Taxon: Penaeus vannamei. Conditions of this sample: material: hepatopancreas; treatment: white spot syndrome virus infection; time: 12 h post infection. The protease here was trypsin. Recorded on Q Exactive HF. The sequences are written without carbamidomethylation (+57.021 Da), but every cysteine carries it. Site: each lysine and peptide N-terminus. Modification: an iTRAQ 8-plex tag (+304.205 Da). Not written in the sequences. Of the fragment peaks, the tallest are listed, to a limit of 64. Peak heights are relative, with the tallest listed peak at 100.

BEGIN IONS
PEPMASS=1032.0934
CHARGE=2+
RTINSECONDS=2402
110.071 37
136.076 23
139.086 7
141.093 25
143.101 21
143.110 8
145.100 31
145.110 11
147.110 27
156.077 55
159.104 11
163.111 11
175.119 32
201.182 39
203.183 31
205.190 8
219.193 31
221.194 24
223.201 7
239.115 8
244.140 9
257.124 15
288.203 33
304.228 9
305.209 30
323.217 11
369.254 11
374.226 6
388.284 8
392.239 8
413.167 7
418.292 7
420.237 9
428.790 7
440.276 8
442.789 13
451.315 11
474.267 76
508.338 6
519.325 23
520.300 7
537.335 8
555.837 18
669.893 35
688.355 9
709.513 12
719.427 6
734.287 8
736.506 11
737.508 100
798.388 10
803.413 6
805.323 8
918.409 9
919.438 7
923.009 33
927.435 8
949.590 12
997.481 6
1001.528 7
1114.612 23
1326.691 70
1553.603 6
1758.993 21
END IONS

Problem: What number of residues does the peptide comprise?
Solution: Number of residues: 13.

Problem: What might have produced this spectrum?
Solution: {"KPDIAIEVDGELR": 0.99}

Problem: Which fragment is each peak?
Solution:
b1+	737.508
y4+	474.267
y12+	1326.691
y2+	288.203
y1+	175.119
y10+	1114.612
b11-NH3+	1758.993
b3+	949.590
a1+	709.513
y6+	688.355
y9+	1001.528